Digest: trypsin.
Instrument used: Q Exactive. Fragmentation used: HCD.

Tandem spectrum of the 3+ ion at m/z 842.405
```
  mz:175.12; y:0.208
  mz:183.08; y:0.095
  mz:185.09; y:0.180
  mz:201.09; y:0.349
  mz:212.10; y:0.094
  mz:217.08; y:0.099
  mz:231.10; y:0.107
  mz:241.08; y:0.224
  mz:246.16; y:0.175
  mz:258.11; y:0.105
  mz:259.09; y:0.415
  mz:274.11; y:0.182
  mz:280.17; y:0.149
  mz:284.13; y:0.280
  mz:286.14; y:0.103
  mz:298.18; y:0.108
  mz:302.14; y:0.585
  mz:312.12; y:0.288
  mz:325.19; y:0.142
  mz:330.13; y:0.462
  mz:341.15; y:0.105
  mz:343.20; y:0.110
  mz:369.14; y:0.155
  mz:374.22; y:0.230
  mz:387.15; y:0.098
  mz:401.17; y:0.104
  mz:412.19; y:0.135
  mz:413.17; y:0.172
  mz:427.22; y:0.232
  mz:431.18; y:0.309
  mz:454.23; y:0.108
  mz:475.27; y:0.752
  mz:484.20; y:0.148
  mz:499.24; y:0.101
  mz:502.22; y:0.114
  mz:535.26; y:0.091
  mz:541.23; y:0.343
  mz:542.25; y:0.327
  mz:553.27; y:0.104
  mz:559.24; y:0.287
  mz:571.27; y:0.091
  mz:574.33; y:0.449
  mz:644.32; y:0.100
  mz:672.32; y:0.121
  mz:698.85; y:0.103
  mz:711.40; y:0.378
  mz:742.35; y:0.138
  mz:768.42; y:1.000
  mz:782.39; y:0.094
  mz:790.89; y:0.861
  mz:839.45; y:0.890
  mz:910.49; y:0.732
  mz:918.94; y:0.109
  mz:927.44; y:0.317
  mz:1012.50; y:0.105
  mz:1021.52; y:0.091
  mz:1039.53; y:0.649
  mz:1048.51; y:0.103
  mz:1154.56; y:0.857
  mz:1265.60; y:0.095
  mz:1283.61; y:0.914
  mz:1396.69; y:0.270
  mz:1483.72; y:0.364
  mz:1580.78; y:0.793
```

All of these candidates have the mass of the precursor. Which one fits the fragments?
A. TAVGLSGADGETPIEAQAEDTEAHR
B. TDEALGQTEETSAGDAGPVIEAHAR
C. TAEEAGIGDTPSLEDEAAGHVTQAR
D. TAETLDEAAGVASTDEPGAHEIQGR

C, i.e. TAEEAGIGDTPSLEDEAAGHVTQAR. Totals of matched b and y ions: 1 for A, 6 for B, 24 for C and 2 for D.

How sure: 99%
Marked peaks:
* 175.12 = y1
* 183.08 = AE-18 internal
* 185.09 = PS internal
* 201.09 = AE internal
* 217.08 = DT internal
* 231.10 = EE-28 internal
* 241.08 = EE-18 internal
* 246.16 = y2
* 258.11 = EAG internal
* 259.09 = EE internal
* 274.11 = GDT internal
* 280.17 = PSL-18 internal
* 284.13 = b3-18
* 286.14 = IGD internal
* 298.18 = PSL internal
* 302.14 = b3
* 312.12 = AEE-18 internal
* 330.13 = AEE internal
* 374.22 = y3
* 401.17 = AEEA internal
* 413.17 = b4-18
* 427.22 = PSLE internal
* 431.18 = b4
* 475.27 = y4
* 484.20 = b5-18
* 502.22 = b5
* 541.23 = b6-18
* 542.25 = PSLED internal
* 559.24 = b6
* 574.33 = y5
* 672.32 = b7
* 698.85 = y13^2
* 711.40 = y6
* 768.42 = y7
* 782.39 = y15-17^2
* 790.89 = y15^2
* 839.45 = y8
* 910.49 = y9
* 927.44 = y18^2
* 1012.50 = y20^2
* 1021.52 = y10-18
* 1039.53 = y10
* 1154.56 = y11
* 1265.60 = y12-18
* 1283.61 = y12
* 1396.69 = y13
* 1483.72 = y14
* 1580.78 = y15